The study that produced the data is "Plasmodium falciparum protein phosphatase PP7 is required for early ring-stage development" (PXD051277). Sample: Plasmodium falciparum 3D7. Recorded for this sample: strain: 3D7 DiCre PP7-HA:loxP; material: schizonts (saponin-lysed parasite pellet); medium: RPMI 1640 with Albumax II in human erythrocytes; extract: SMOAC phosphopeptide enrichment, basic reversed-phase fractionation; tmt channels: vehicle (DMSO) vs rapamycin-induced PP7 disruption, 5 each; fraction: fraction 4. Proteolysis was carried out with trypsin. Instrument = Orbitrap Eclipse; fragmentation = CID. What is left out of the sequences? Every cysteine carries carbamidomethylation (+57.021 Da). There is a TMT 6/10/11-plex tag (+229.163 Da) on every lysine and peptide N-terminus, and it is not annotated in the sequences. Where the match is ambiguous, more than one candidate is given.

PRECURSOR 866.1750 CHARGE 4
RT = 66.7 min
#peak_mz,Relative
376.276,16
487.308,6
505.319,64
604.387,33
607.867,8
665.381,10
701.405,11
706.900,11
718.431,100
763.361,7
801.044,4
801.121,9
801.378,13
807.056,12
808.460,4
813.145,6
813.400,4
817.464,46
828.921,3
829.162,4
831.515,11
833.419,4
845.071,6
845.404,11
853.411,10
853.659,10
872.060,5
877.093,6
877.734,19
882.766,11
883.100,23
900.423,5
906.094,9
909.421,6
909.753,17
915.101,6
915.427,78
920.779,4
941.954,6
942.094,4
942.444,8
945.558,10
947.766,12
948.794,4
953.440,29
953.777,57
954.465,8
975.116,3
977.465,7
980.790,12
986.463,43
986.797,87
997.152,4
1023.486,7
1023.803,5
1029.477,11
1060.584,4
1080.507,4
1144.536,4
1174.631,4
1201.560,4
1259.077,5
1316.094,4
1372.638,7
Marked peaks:
m/z 376.276: y1
m/z 505.319: y2
m/z 604.387: y3
m/z 718.431: y4
m/z 831.515: y5
m/z 945.558: y6
m/z 1060.584: y7
m/z 1174.631: y8
m/z 997.152: y20(3+)
m/z 607.867: b6(2+)
m/z 665.381: b7(2+)
m/z 941.954: b11(2+)
m/z 1023.486: b12(2+)
m/z 1080.507: b13(2+)
m/z 1144.536: b14(2+)
m/z 763.361: b14(3+)
m/z 1201.560: b15(2+)
m/z 801.378: b15(3+)
m/z 1259.077: b16(2+)
m/z 1316.094: b17(2+)
m/z 877.734: b17(3+)
m/z 1372.638: b18(2+)
m/z 915.427: b18(3+)
m/z 953.440: b19(3+)
m/z 986.463: b20(3+)
m/z 1029.477: b21(3+)
m/z 487.308: y2-H2O
m/z 701.405: y4-NH3
m/z 706.900: b8-H3PO4(2+)
m/z 953.777: b19(3+) isotope
m/z 986.797: b20(3+) isotope
Assignment: ENIKRDDT[+79.9663]NEEYNQNDNINVEK
P(correct): 0.95
Other candidates: ENIKRDDTNEEY[+79.9663]NQNDNINVEK - 0.05
Modifications: phosphorylation on T8
Chemical formula: C133[13C]12H233N37[15N]3O55P
Calculated monoisotopic mass: 3460.6716 Da
Precursor error: -0.2 ppm
Intensity explained: 70%
Observed mass: 3460.671 Da
Order taken from the database: E1-N2, I3-D6, T8-E11